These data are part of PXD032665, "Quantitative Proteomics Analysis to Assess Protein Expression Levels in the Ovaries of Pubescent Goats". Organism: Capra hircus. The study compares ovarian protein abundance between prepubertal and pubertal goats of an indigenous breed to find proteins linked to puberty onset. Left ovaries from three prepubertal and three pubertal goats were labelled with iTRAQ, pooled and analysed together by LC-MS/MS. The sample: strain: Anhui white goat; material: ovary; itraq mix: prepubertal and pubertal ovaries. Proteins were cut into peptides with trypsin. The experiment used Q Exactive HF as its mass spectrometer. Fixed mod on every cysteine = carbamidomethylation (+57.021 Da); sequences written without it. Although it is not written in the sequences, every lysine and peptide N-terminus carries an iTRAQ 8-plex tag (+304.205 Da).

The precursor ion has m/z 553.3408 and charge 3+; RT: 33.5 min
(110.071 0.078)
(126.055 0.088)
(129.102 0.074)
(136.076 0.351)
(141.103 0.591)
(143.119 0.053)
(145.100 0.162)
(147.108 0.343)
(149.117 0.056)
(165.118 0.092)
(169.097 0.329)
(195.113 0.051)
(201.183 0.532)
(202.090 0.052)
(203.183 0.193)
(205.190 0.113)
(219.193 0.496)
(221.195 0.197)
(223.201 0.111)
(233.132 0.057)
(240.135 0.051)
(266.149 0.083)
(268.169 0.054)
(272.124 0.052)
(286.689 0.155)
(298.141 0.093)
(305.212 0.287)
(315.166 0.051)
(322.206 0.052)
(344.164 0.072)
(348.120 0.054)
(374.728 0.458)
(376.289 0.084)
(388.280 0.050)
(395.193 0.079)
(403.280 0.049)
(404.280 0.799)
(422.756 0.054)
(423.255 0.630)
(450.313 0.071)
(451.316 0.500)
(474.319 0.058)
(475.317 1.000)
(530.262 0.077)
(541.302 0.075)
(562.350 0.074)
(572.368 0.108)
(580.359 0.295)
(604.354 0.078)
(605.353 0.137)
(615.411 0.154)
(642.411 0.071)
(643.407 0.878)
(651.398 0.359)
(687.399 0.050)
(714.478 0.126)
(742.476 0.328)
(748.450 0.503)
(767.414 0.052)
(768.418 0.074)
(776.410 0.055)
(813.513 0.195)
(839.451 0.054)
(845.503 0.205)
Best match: VAPAVAPPAEK
Posterior probability: 0.99
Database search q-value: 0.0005 | Protein: H1.2 linker histone, cluster member (H1-2, A0A452FKB0) | Taxon: Capra hircus | Neutral mass: 1657.001 Da
Fragment annotation:
(110.071 0.078) unknown
(126.055 0.088) unknown
(129.102 0.074) unknown
(136.076 0.351) unknown
(141.103 0.591) internal-AP-CO
(143.119 0.053) unknown
(145.100 0.162) unknown
(147.108 0.343) unknown
(149.117 0.056) unknown
(165.118 0.092) unknown
(169.097 0.329) internal-AP
(195.113 0.051) internal-PP
(201.183 0.532) unknown
(202.090 0.052) unknown
(203.183 0.193) unknown
(205.190 0.113) unknown
(219.193 0.496) unknown
(221.195 0.197) unknown
(223.201 0.111) unknown
(233.132 0.057) unknown
(240.135 0.051) internal-APA
(266.149 0.083) internal-APP
(268.169 0.054) unknown
(272.124 0.052) unknown
(286.689 0.155) unknown
(298.141 0.093) internal-PAE
(305.212 0.287) intact tag
(315.166 0.051) unknown
(322.206 0.052) unknown
(344.164 0.072) unknown
(348.120 0.054) unknown
(374.728 0.458) y4(2+)
(376.289 0.084) a1
(388.280 0.050) unknown
(395.193 0.079) internal-PPAE
(403.280 0.049) unknown
(404.280 0.799) b1
(422.756 0.054) unknown
(423.255 0.630) y5(2+)
(450.313 0.071) unknown
(451.316 0.500) y1
(474.319 0.058) unknown
(475.317 1.000) b2
(530.262 0.077) unknown
(541.302 0.075) unknown
(562.350 0.074) y2-H2O
(572.368 0.108) b3
(580.359 0.295) y2
(604.354 0.078) unknown
(605.353 0.137) unknown
(615.411 0.154) a4
(642.411 0.071) unknown
(643.407 0.878) b4
(651.398 0.359) y3
(687.399 0.050) unknown
(714.478 0.126) a5
(742.476 0.328) b5
(748.450 0.503) y4
(767.414 0.052) unknown
(768.418 0.074) unknown
(776.410 0.055) unknown
(813.513 0.195) b6
(839.451 0.054) unknown
(845.503 0.205) y5